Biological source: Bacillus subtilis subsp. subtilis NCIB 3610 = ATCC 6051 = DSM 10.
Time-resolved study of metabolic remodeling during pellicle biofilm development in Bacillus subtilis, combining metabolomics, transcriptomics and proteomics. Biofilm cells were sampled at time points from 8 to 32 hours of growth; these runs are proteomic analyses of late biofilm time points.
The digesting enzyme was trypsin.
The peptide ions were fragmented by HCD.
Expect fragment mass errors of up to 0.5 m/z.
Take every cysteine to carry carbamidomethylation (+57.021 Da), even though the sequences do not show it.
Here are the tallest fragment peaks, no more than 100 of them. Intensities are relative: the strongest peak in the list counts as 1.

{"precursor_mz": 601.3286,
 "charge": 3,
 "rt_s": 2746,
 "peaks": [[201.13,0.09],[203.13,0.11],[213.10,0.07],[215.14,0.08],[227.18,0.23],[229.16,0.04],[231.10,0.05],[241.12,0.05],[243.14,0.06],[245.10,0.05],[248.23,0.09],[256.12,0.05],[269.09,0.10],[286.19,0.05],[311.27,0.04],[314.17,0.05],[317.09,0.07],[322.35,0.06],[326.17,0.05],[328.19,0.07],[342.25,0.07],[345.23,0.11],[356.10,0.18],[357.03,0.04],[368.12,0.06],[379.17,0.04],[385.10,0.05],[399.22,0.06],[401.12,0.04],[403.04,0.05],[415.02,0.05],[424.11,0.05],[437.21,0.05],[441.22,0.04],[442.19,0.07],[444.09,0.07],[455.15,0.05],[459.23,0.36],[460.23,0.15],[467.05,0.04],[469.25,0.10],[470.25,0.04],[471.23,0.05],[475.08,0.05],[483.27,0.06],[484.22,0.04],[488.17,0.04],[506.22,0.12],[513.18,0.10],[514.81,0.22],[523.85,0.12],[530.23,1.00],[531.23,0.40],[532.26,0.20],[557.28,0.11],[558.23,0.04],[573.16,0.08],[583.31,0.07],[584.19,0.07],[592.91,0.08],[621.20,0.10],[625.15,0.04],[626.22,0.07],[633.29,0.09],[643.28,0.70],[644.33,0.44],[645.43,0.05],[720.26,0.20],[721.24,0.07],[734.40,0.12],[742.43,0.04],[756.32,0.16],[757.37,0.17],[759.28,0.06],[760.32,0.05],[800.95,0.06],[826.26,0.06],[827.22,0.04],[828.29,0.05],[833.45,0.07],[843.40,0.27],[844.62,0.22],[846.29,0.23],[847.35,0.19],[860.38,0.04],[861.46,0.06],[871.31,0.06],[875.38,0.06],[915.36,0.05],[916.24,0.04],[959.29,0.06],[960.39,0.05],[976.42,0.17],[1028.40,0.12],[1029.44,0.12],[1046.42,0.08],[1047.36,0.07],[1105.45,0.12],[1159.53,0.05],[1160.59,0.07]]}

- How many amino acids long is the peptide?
  A total of 17 residues.

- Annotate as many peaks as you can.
  y3 +GLR = 345.23, y4 +N = 459.23, y5 +A = 530.23, y6 +I = 643.28, y7 +L = 756.32, y8 +S = 843.40, b2 +TT = 203.13, b4 +AE = 403.04, b8 = 846.29, b9 +L = 959.29, b10 +S = 1046.42, b10 2+ = 523.85, b11 +L = 1159.53, y4-H2O = 441.22, y4-NH3 = 442.19, b4-H2O = 385.10, b8-H2O = 828.29, b10-H2O = 1028.40, b14-H2O 2+ = 720.26, b5-H2O or y5-NH3 = 513.18, b10-H2O 2+ or y10 2+ = 514.81, y4 isotope = 460.23, b9 isotope = 960.39

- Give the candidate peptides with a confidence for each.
  TTAEKDEALSLIANGLR
Est. probability: 99%

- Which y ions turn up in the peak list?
  y3, y4, y5, y6, y7 and y8.

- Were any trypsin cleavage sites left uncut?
  1, on the C-terminal side of K5.

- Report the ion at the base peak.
  Ion: y5. m/z: 530.23. Corresponds to the last 5 residues (ANGLR), charge 1+.